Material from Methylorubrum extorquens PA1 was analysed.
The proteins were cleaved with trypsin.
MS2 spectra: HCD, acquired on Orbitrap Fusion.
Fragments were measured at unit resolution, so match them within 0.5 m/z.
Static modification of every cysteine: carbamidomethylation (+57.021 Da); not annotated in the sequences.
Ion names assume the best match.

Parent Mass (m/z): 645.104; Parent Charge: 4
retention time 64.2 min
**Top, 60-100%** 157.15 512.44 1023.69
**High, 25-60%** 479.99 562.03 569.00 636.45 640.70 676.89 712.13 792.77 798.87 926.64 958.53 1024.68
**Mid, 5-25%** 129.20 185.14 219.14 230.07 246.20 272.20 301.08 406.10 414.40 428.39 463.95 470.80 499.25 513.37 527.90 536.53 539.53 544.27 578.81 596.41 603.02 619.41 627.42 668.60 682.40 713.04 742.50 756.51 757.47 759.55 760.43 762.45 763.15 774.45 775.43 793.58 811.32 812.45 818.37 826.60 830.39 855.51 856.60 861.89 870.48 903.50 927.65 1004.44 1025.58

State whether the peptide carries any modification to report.
No, none.

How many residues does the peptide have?
The peptide is 24 residues long.

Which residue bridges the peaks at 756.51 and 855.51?
Spacing 99.00 -> valine (V), residue mass 99.07.

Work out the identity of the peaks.
272.20 y2 +PR, 499.25 y4 +NL, 627.42 y5 +K, 1023.69 y9, 562.03 y10(2+) +V, 712.13 y13(2+) +AND, 762.45 y14(2+) +T, 798.87 y22(3+), 185.14 b2 +AL, 512.44 b5 +GNR, 756.51 b7 +PF, 855.51 b8 +V, 428.39 b8(2+), 527.90 b10(2+) +AQ, 157.15 a2 or y1-H2O, 463.95 b9(2+) or y8(2+), 826.60 y15(2+) or b16(2+), 926.64 y8 or b9, 640.70 precursor-H2O(4+), 513.37 b5 M+1, 856.60 b8 M+1, 1024.68 y9 M+1

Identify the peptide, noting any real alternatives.
ALGNRPFVAQTANDVPDALKNLPR [99%]

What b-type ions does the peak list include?
b2, b5, b7, b8 and b10.

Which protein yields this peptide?
Putative periplasmic glucan biosynthesis protein (Tat pathway signal) (TK0001_1868, A0A2N9AMU5), residues 74 to 97; the same sequence is also encoded elsewhere (other genes: 2).

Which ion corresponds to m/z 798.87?
For m/z 798.87, the assignment is y22(3+): the last 22 residues (GNRPFVAQTANDVPDALKNLPR), charge 3+.

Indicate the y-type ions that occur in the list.
y2, y4, y5, y9, y10, y13, y14 and y22.